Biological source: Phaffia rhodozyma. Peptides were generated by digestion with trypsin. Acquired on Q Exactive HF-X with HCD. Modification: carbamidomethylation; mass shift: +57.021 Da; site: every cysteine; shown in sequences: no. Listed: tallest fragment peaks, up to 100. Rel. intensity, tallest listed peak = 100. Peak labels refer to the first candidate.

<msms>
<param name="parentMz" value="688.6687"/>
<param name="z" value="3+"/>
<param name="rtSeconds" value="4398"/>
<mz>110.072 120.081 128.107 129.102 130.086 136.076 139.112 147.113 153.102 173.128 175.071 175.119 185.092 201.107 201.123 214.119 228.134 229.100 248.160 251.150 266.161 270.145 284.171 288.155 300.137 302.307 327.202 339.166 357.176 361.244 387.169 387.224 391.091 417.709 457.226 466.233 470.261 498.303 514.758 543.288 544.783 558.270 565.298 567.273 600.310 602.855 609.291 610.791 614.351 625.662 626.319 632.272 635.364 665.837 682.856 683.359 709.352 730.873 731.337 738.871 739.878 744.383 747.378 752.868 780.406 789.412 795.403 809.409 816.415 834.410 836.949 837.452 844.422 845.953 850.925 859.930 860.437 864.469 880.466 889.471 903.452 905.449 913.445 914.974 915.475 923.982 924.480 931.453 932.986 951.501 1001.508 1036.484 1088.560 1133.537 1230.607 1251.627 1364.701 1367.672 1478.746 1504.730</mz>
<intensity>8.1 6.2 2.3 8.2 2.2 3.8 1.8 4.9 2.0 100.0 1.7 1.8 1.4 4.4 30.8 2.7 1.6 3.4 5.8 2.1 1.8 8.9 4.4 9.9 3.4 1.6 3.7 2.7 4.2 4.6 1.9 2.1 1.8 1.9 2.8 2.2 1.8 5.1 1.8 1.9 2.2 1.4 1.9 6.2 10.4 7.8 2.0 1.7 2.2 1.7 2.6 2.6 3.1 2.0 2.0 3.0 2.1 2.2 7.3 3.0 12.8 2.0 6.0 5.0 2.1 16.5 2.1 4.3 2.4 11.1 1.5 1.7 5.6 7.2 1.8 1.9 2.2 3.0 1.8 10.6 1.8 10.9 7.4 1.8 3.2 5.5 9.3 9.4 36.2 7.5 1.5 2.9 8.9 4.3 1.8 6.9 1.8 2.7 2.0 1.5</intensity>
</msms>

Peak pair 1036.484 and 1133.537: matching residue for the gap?
The difference is 97.053, which corresponds to proline (P), residue mass 97.053.

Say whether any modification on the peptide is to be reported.
No.

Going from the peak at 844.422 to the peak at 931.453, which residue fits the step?
A residue mass of 87.032, that of serine (S), matches the observed gap of 87.031.

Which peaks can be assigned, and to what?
[(147.113, "y1 +K"), (284.171, "y2 +H"), (543.288, "y5 +STA"), (600.310, "y6 +G"), (747.378, "y7 +F"), (834.410, "y8 +S"), (417.709, "y8++"), (905.449, "y9 +A"), (1036.484, "y10 +M"), (1133.537, "y11 +P"), (567.273, "y11++"), (610.791, "y12++ +S"), (632.272, "b5"), (731.337, "b6 +V"), (844.422, "b7 +L"), (931.453, "b8 +S"), (466.233, "b8++"), (514.758, "b9++ +P"), (129.102, "y1-H2O"), (130.086, "y1-NH3"), (266.161, "y2-H2O"), (558.270, "y11-H2O++"), (913.445, "b8-H2O"), (457.226, "b8-H2O++"), (300.137, "internal PMA"), (387.169, "internal SPMA"), (391.091, "internal DCD"), (110.072, "imm(H)"), (120.081, "imm(F)")]

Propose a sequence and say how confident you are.
#1 KIDCDVLSPMASFGSTAHK: firm, 99%

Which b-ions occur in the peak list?
b5, b6, b7, b8 and b9.

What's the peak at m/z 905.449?
m/z 905.449 is y9: the last 9 residues (ASFGSTAHK), charge 1+.

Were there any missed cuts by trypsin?
The count is 1, after K1.

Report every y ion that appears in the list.
y1, y2, y5, y6, y7, y8, y9, y10, y11 and y12.